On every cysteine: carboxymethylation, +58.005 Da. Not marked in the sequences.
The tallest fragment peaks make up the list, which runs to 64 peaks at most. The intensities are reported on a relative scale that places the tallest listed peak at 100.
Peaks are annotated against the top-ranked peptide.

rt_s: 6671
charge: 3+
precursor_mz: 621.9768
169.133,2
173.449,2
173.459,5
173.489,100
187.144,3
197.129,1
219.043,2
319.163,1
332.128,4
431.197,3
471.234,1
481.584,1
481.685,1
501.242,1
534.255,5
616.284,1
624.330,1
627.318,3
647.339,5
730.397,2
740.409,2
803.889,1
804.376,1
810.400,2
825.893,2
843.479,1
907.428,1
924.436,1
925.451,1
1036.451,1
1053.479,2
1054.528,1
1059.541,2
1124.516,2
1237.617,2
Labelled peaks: 319.163 y3 | 534.255 y5 | 647.339 y6 | 810.400 y7 | 924.436 y8 | 1053.479 y9 | 1124.516 y10 | 1237.617 y11 | 219.043 b2 | 332.128 b3 | 431.197 b4 | 627.318 b6 | 740.409 b7 | 1054.528 b10 | 907.428 y8-NH3 | 1036.451 y9-NH3
Best candidate: CGLVPVLAENYLSQDGK
Reliability: 99%
Modified residues: only the fixed ones
Precursor error: +0.1 ppm
Share of listed intensity explained: 22%
Bonds covered: 11 of 16
Precursor neutral mass: 1862.909 Da

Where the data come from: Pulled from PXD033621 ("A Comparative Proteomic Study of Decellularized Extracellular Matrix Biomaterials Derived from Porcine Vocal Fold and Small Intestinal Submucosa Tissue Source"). Derived from Sus scrofa. Proteolytic enzyme: trypsin. The instrument used was Orbitrap Fusion.